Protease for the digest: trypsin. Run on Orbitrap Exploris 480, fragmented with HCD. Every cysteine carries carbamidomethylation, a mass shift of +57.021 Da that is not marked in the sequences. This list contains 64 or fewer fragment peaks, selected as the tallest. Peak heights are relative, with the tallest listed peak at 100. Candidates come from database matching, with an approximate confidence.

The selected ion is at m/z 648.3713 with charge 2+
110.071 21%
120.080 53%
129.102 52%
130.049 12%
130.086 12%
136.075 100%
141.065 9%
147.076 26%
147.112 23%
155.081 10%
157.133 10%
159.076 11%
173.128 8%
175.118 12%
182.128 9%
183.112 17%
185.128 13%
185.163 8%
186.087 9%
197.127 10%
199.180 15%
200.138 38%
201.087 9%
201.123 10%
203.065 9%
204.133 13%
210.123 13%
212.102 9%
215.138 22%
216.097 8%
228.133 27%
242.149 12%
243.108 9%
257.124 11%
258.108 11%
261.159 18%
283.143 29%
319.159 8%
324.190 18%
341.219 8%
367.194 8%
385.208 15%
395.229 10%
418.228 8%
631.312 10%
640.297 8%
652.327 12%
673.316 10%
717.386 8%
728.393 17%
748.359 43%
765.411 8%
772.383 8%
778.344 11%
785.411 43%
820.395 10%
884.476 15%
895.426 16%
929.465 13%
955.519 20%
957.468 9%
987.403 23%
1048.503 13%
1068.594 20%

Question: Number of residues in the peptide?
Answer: 14 residues.

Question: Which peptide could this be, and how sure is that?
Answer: QVIAVGPGGVVDGK
Certainty: high
Next best: none close

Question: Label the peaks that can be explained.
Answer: 129.102 (y1-H2O), 785.411 (y9), 200.138 (a2), 228.133 (b2), 147.112 (y1), 1068.594 (y12), 955.519 (y11), 324.190 (b3-NH3), 728.393 (y8), 884.476 (y10), 210.123 (b2-H2O), 204.133 (y2), 130.086 (y1-NH3), 395.229 (b4-NH3), 212.102 (internal-GPG), 341.219 (b3), 418.228 (y4), 319.159 (y3)

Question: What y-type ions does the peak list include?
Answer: y1, y2, y3, y4, y8, y9, y10, y11 and y12.